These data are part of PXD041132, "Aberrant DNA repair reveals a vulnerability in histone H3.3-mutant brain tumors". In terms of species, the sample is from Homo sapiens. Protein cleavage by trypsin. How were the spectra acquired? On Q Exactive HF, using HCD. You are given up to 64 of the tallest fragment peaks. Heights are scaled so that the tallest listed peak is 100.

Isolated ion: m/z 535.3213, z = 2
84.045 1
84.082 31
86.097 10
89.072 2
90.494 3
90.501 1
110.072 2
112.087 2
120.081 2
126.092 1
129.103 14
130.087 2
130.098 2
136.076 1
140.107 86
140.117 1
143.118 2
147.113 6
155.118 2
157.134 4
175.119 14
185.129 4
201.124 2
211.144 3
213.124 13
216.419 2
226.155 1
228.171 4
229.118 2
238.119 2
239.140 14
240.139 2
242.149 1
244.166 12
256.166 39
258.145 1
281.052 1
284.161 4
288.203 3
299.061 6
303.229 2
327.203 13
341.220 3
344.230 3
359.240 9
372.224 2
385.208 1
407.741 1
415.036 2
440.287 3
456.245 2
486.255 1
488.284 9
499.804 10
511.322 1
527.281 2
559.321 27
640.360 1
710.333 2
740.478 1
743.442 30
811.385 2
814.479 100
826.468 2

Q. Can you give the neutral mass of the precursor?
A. 1068.628 Da, the result of (m/z minus 1.00728) times 2.

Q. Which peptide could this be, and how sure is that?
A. AK[+56.0262]AK[+56.0262]AEAIR
Match probability: 90%
Not ruled out: none found

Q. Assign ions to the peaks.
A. immonium E-H2O = 84.05 | immonium L/I = 86.10 | immonium R-NH3 = 112.09 | int AI-CO = 157.13 | y1 = 175.12 | int AI = 185.13 | a2 = 228.17 | b2-NH3 = 239.14 | b2 = 256.17 | y2 = 288.20 | b3 = 327.20 | y3 = 359.24 | y6++ = 372.22 | int K[+56.0262]AE = 385.21 | y7++ = 407.74 | int K[+56.0262]AK[+56.0262] = 440.29 | int AK[+56.0262]AE = 456.25 | y4 = 488.28 | y8++ = 499.80 | b4 = 511.32 | y5 = 559.32 | y6 = 743.44 | y7 = 814.48